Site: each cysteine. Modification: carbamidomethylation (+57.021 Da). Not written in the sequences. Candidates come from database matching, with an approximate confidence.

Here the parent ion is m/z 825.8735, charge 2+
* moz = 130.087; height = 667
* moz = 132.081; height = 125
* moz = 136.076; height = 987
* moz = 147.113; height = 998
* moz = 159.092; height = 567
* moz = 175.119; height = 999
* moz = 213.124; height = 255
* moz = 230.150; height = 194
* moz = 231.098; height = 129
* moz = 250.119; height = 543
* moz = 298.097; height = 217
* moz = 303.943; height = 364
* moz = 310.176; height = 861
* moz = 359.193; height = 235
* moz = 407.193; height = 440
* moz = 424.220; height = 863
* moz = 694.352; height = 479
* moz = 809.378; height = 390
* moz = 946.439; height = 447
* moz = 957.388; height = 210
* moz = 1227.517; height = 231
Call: KTEWCHDNGVNYK (99%)
Molecular formula: C71H103N21O23S
Precursor mass error: +4.1 ppm
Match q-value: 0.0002
Order not fixed by the main ion series: K1-T2, W4-C5, N8-V10
Fragment assignments:
y1: 147.113
y2: 310.176
y3: 424.220
y6: 694.352
y7: 809.378
y8: 946.439
b2: 230.150
b3: 359.193
b7: 957.388
b10: 1227.517
y1-NH3: 130.087
y3-NH3: 407.193
b2-NH3: 213.124
internal TE: 231.098
internal CH: 298.097
immonium Y: 136.076
immonium W: 159.092

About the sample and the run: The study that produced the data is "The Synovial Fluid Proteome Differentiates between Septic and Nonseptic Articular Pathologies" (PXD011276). The sample was taken from Equus caballus. The sample: material: synovial fluid; health: osteochondrosis; extract: ProteoMiner low-abundance protein enrichment, on-bead tryptic digest. Cleaved with trypsin. Acquired on Q Exactive.